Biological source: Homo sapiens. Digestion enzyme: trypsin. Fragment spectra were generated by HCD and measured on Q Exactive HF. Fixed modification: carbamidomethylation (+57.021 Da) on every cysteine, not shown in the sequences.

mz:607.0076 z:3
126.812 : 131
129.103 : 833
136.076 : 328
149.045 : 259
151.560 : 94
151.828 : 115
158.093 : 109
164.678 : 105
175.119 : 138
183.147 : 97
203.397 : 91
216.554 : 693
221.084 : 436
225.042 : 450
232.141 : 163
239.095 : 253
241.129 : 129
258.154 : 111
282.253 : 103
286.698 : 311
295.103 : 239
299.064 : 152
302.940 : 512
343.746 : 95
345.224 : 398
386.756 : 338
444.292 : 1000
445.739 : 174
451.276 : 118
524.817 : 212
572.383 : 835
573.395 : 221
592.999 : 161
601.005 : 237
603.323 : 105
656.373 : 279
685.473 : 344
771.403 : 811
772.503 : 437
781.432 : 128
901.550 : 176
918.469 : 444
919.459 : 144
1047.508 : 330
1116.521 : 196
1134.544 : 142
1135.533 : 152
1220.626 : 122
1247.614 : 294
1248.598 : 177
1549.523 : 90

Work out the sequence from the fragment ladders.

With m/z 607.0076 and charge 3+, the precursor has a neutral mass of 1818.001 Da.

y ladder as read from the C-terminus, with water plus a proton (19.018) as the base:
y1 175.119: +156.101 = R
y2 232.141: +57.022 = G
y3 345.224: +113.083 = L/I
y4 444.292: +99.068 = V
y5 572.383: +128.091 = K
y6 685.473: +113.090 = L/I
y7 772.503: +87.030 = S
y8 901.550: +129.047 = E
Last y ion to MH+: 917.46 = an unresolved gap

b ions: N-terminus first, starting mass one proton (1.007):
b2 258.154: +257.147 = a gap that fits E + K, or R + T (order open)
b? 656.373: +398.219 = an unresolved gap
b? 771.403: +115.030 = D
b? 918.469: +147.066 = F
b? 1047.508: +129.039 = E
b? 1134.544: +87.036 = S
b? 1247.614: +113.070 = L/I

Putting the steps together: (257.147 Da)(398.219 Da)DFESLKVLGR. This is not a full sequence. Read L as L or I.

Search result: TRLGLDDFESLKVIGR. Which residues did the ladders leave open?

257.147 = TR (calculated 257.149)
398.219 = LGLD (calculated 398.217)
Whole peptide: calculated 1818.000 Da, measured 1818.001.

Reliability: very strong
Peaks accounted for: 158.093 y1-NH3; 175.119 y1; 232.141 y2; 241.129 b2-NH3; 258.154 b2; 286.698 y5++; 345.224 y3; 386.756 y7++; 444.292 y4; 451.276 y8++; 524.817 y9++; 572.383 y5; 601.005 prec-H2O+++; 656.373 b6; 685.473 y6; 771.403 b7; 772.503 y7; 781.432 y14++; 901.550 y8; 918.469 b8; 1047.508 b9; 1116.521 b10-H2O; 1134.544 b10; 1247.614 b11